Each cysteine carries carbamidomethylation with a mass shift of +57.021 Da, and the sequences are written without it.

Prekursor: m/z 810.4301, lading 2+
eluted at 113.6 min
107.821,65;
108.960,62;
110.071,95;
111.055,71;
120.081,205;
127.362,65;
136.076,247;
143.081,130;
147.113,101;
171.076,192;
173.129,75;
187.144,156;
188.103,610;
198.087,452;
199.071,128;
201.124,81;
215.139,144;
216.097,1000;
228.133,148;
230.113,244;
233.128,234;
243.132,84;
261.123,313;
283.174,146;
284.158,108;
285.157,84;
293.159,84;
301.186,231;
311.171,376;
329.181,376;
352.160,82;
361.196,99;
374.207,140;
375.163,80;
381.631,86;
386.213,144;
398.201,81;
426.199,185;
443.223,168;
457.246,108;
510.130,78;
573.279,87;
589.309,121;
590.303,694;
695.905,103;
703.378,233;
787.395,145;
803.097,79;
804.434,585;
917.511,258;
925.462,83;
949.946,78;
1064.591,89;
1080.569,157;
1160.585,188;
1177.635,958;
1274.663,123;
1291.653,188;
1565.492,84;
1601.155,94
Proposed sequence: NTLNPYLTIGFRPN [tentative] or NTLNPYLTLGFRPN [tentative]
Measured neutral mass: 1618.846 Da
Interpreted peaks, assuming the first:
107.821,65 n/a;
108.960,62 n/a;
110.071,95 n/a;
111.055,71 n/a;
120.081,205 imm(F);
127.362,65 n/a;
136.076,247 imm(Y);
143.081,130 n/a;
147.113,101 n/a;
171.076,192 n/a;
173.129,75 n/a;
187.144,156 internal TL-CO;
188.103,610 a2;
198.087,452 b2-H2O;
199.071,128 b2-NH3;
201.124,81 n/a;
215.139,144 internal TL;
216.097,1000 b2;
228.133,148 internal LN;
230.113,244 y2;
233.128,234 internal PY-CO;
243.132,84 n/a;
261.123,313 internal PY;
283.174,146 n/a;
284.158,108 n/a;
285.157,84 n/a;
293.159,84 n/a;
301.186,231 a3;
311.171,376 b3-H2O;
329.181,376 b3;
352.160,82 n/a;
361.196,99 internal GFR;
374.207,140 internal PYL;
375.163,80 internal NPY;
381.631,86 n/a;
386.213,144 y3;
398.201,81 n/a;
426.199,185 b4-NH3;
443.223,168 b4;
457.246,108 n/a;
510.130,78 n/a;
573.279,87 y5-NH3;
589.309,121 n/a;
590.303,694 y5;
695.905,103 n/a;
703.378,233 y6;
787.395,145 n/a;
803.097,79 n/a;
804.434,585 y7;
917.511,258 y8;
925.462,83 n/a;
949.946,78 n/a;
1064.591,89 n/a;
1080.569,157 y9;
1160.585,188 n/a;
1177.635,958 y10;
1274.663,123 y11-NH3;
1291.653,188 n/a;
1565.492,84 n/a;
1601.155,94 n/a

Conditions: Digestion of the proteins employed trypsin. Note that the data were acquired on Q Exactive with HCD fragmentation.